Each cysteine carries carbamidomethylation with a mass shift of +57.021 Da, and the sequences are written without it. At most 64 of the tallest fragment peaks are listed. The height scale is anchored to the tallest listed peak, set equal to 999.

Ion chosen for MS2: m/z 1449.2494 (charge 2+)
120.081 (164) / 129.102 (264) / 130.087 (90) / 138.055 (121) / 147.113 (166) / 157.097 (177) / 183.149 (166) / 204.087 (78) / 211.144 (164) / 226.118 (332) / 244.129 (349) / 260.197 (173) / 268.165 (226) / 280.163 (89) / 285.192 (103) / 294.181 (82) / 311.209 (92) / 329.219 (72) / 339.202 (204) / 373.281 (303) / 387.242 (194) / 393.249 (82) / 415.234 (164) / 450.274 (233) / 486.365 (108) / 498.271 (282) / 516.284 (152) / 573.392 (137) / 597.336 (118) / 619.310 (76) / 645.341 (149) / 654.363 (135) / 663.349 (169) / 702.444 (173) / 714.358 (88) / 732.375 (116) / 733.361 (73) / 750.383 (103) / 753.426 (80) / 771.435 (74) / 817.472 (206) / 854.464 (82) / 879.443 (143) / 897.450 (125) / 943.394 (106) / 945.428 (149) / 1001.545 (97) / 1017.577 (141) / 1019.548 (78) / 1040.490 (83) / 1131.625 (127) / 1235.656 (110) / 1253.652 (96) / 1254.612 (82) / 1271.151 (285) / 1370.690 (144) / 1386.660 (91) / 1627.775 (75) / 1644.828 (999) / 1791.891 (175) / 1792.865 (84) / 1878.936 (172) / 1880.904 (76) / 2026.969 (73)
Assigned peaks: 120.081: immonium F; 129.102: a2; 130.087: y1-NH3; 147.113: y1; 157.097: b2; 183.149: int(LP-CO); 211.144: int(LP); 226.118: b3-H2O; 244.129: b3; 260.197: y2; 268.165: int(PLG); 339.202: b4-H2O; 373.281: y3; 415.234: int(PLGF); 486.365: y4; 516.284: int(PLGFT); 573.392: y5; 663.349: int(PLGFTF); 702.444: y6; 753.426: b8-H2O; 771.435: b8; 817.472: y7; 1001.545: b10-H2O; 1017.577: y9; 1019.548: b10; 1131.625: y10; 1235.656: b12-H2O; 1253.652: b12; 1271.151: y22 2+; 1644.828: y14; 1791.891: y15; 1878.936: y16; 1880.904: b17
Ranking:
* GVSLPLGFTFSFPCQQNSLDESILLK, probability 0.99
PTMs: only the fixed ones
Formula: C132H205N31O40S
Mass error: +5.6 ppm
Intensity explained: 64%
Bonds covered: 16 of 25
Protein match: Hexokinase-2 (HK2, P52789)
Precursor neutral mass: 2896.484 Da
Stretches of unproven order: G1-V2, P5-F8, T9-F10, P13-Q16, S18-L19

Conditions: Sample from Homo sapiens. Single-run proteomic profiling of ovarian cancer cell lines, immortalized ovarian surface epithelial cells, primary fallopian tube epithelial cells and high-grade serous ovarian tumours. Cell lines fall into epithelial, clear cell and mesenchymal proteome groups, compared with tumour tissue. Sample conditions: material: cell line; strain: KURAMOCHI. The digesting enzyme was trypsin. Fragmented by HCD.